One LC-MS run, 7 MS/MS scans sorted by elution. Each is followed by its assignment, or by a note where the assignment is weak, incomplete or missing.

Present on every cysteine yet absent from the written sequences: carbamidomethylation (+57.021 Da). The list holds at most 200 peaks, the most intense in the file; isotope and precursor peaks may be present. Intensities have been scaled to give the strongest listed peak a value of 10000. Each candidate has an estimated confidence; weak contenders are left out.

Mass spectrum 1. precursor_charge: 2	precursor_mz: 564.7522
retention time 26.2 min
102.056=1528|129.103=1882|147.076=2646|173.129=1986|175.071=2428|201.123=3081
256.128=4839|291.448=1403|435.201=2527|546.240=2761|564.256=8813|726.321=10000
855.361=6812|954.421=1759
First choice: SSVEYQCQK - almost certain, 99%
Modified residues: only the fixed ones | Neutral mass: 1127.490 Da
Ions assigned:
- 102.056: immonium E
- 129.103: y1-H2O
- 147.076: a2
- 175.071: b2
- 256.128: b3-H2O
- 435.201: y3
- 726.321: y5
- 855.361: y6
- 954.421: y7

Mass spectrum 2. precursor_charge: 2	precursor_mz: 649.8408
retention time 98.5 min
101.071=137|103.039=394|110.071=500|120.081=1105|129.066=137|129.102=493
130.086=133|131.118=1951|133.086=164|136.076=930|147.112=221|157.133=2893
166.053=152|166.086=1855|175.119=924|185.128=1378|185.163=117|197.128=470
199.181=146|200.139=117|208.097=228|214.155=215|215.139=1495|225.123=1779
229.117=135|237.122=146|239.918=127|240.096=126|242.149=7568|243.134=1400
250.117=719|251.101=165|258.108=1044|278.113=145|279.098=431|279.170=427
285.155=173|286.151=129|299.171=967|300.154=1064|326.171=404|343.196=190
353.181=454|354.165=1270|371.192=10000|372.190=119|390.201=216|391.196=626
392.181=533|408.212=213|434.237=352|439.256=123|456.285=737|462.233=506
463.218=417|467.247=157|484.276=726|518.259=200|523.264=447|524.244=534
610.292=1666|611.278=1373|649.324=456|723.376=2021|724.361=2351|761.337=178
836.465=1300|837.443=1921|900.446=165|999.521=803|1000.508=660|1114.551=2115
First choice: AIN(deam)YLISGYQR - more likely than not, 80%; alternatively AINYLISGYQ(deam)R - less likely, 15%
The fragments leave the site open.
Neutral mass: 1297.667 Da
Ions assigned, taking the likeliest candidate:
- 101.071: immonium Q
- 136.076: immonium Y
- 157.133: a2
- 175.119: y1
- 185.128: b2
- 286.151: y2-NH3
- 300.154: b3
- 392.181: int(IN(deam)Y)
- 463.218: b4
- 523.264: y4
- 610.292: y5
- 723.376: y6
- 836.465: y7
- 999.521: y8
- 1114.551: y9

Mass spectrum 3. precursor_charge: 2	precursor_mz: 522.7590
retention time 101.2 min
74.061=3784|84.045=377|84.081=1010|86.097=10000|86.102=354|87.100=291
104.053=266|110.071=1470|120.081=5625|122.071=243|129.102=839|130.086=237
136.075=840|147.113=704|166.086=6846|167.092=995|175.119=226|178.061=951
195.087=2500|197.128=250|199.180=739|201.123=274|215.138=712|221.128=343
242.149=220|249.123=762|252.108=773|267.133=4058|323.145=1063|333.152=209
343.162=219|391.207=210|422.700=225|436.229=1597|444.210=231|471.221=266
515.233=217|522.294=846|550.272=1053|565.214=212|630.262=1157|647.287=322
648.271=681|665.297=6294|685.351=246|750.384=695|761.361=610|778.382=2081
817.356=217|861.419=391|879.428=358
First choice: GHGALNDLTF - almost certain, 99%
Modified residues: none | Neutral mass: 1043.503 Da
Ions assigned:
- 74.061: immonium T
- 86.097: immonium L/I
- 87.100: immonium L/I M+1
- 110.071: immonium H
- 120.081: immonium F
- 166.086: y1
- 167.092: a2
- 195.087: b2
- 197.128: int(LT-H2O)
- 215.138: int(LT)
- 242.149: int(GAL)
- 249.123: y2-H2O
- 252.108: b3
- 267.133: y2
- 323.145: b4
- 333.152: b7 2+
- 343.162: int(LND)
- 436.229: b5
- 444.210: int(NDLT)
- 550.272: b6
- 647.287: b7-H2O
- 648.271: b7-NH3
- 665.297: b7
- 750.384: a8
- 761.361: b8-NH3
- 778.382: b8
- 861.419: b9-H2O
- 879.428: b9

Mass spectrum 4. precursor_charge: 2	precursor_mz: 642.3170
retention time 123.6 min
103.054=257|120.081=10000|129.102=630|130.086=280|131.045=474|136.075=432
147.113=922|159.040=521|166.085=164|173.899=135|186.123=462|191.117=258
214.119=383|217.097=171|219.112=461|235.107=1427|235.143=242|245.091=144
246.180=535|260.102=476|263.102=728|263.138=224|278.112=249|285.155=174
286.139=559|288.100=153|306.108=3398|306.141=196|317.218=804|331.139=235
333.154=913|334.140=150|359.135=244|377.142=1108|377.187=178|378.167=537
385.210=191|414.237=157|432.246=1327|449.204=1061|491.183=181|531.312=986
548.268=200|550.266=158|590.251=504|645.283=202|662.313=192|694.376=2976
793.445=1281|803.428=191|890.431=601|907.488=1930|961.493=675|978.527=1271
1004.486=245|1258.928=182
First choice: (carb)-DFANVYVDAVK - highly likely, 85%
Modified residues: carbamylation on the N-terminus | Neutral mass: 1282.619 Da
Ions assigned:
- 120.081: immonium F
- 129.102: y1-H2O
- 130.086: y1-NH3
- 131.045: a1
- 136.075: immonium Y
- 147.113: y1
- 159.040: b1
- 186.123: int(NV-CO)
- 191.117: int(FA-CO)
- 214.119: int(NV)
- 219.112: int(FA)
- 235.143: int(VY-CO)
- 246.180: y2
- 263.138: int(VY)
- 278.112: a2
- 285.155: int(ANV)
- 286.139: int(VDA)
- 288.100: b2-H2O
- 306.108: b2
- 317.218: y3
- 333.154: int(FAN)
- 359.135: b3-H2O
- 377.142: b3
- 378.167: int(YVD)
- 385.210: int(VDAV)
- 414.237: y4-H2O
- 432.246: y4
- 449.204: int(YVDA)
- 491.183: b4
- 531.312: y5
- 590.251: b5
- 694.376: y6
- 793.445: y7
- 907.488: y8
- 961.493: y9-NH3
- 978.527: y9

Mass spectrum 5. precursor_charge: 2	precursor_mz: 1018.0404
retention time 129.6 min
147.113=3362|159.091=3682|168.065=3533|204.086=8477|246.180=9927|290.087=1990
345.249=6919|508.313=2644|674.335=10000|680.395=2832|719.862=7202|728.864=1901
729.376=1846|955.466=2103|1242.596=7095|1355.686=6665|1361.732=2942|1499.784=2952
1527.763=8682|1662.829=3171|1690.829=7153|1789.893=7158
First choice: AAFNNRPPSTWLTAYVVK - almost certain, 99%
Modified residues: none | Neutral mass: 2034.066 Da
Ions assigned:
- 147.113: y1
- 159.091: immonium W
- 246.180: y2
- 345.249: y3
- 508.313: y4
- 674.335: b6
- 680.395: y6
- 719.862: b13-H2O 2+
- 728.864: b13 2+
- 955.466: b9
- 1242.596: b11
- 1355.686: b12
- 1361.732: y12
- 1527.763: b14
- 1662.829: a15
- 1690.829: b15
- 1789.893: b16

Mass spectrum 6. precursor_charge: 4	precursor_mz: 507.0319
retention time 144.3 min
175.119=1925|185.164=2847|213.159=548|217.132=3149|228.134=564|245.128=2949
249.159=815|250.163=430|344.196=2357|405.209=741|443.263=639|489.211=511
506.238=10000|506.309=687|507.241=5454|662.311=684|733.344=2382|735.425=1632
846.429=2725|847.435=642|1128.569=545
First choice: LVPFVVQLSGHLAQETER isolated at M+2 - highly likely, 90%
Modified residues: none | Neutral mass: 2024.098 Da (M+2 peak)
Ions assigned:
- 175.119: y1
- 185.164: a2
- 213.159: b2
- 217.132: int(PF-CO)
- 228.134: int(VQ)
- 245.128: int(PF)
- 344.196: int(VPF)
- 405.209: y3
- 443.263: int(VPFV)
- 662.311: y5
- 733.344: y6
- 846.429: y7
- 847.435: y7 M+1

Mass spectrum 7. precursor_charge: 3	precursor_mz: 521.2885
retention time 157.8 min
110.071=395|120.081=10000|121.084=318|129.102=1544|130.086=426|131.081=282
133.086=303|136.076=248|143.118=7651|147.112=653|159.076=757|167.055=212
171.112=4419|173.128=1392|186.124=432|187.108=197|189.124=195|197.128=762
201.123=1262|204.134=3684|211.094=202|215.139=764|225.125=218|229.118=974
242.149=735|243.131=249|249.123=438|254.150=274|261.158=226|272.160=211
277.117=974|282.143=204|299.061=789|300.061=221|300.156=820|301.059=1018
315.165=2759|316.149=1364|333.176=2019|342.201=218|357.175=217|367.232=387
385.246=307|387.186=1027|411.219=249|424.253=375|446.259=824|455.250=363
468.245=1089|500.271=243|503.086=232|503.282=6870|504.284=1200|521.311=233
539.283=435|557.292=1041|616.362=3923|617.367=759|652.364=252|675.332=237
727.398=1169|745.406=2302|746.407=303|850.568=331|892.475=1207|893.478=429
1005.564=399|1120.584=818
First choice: GLASLDLFEIGLEGK - almost certain, 99%
Modified residues: none | Neutral mass: 1560.844 Da
Ions assigned:
- 120.081: immonium F
- 121.084: immonium F M+1
- 129.102: y1-H2O
- 130.086: y1-NH3
- 131.081: int(AS-CO)
- 143.118: a2
- 147.112: y1
- 159.076: int(AS)
- 171.112: b2
- 173.128: int(SL-CO)
- 186.124: y2-H2O
- 187.108: y2-NH3
- 201.123: int(SL)
- 204.134: y2
- 229.118: int(LD)
- 242.149: b3
- 249.123: int(FE-CO)
- 254.150: int(LAS-H2O)
- 261.158: int(LF)
- 272.160: int(LAS)
- 277.117: int(FE)
- 282.143: int(EIG-H2O)
- 300.156: int(EIG)
- 315.165: y3-H2O
- 316.149: y3-NH3
- 333.176: y3
- 342.201: int(LDL)
- 357.175: int(GLEG)
- 385.246: int(LASL)
- 387.186: int(ASLD)
- 424.253: b5-H2O
- 446.259: y4
- 503.282: y5
- 504.284: y5 M+1
- 539.283: b6-H2O
- 557.292: b6
- 616.362: y6
- 617.367: y6 M+1
- 652.364: b7-H2O
- 727.398: y7-H2O
- 745.406: y7
- 746.407: y7 M+1
- 892.475: y8
- 893.478: y8 M+1
- 1005.564: y9
- 1120.584: y10

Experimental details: Protease: trypsin. Spectrometer: Q Exactive Plus.